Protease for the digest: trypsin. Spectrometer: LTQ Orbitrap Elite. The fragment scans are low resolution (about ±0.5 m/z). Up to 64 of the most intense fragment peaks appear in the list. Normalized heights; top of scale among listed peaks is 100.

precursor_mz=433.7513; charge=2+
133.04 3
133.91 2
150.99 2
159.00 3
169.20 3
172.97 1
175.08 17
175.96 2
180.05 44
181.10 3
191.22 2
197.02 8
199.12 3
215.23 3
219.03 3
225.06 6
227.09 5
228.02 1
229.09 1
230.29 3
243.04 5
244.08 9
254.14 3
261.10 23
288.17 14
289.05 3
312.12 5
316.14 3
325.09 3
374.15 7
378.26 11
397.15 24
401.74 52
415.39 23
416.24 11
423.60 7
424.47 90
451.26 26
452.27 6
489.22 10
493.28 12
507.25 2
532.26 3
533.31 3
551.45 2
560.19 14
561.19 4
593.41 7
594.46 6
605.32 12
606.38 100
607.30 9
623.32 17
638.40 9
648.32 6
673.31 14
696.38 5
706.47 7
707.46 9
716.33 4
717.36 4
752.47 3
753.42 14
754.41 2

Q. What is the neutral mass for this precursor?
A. Multiplying (m/z − 1.00728) by 2 gives a neutral mass of 865.488 Da.

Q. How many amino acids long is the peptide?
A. The peptide is 7 residues long.

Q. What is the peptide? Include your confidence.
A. LM(ox)LDLNK(+4) (confidence 99%)

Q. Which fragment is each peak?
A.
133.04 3 none
133.91 2 none
150.99 2 none
159.00 3 none
169.20 3 none
172.97 1 none
175.08 17 none
175.96 2 none
180.05 44 none
181.10 3 none
191.22 2 none
197.02 8 none
199.12 3 none
215.23 3 none
219.03 3 none
225.06 6 none
227.09 5 none
228.02 1 none
229.09 1 none
230.29 3 none
243.04 5 b2-18
244.08 9 b2-17
254.14 3 none
261.10 23 b2
288.17 14 none
289.05 3 none
312.12 5 none
316.14 3 none
325.09 3 none
374.15 7 b3
378.26 11 y3
397.15 24 none
401.74 52 none
415.39 23 none
416.24 11 none
423.60 7 none
424.47 90 precursor-18^2
451.26 26 none
452.27 6 none
489.22 10 b4
493.28 12 y4
507.25 2 none
532.26 3 none
533.31 3 none
551.45 2 none
560.19 14 none
561.19 4 none
593.41 7 none
594.46 6 none
605.32 12 none
606.38 100 y5
607.30 9 y5 M+1
623.32 17 none
638.40 9 none
648.32 6 none
673.31 14 none
696.38 5 none
706.47 7 none
707.46 9 none
716.33 4 b6
717.36 4 none
752.47 3 none
753.42 14 y6
754.41 2 y6 M+1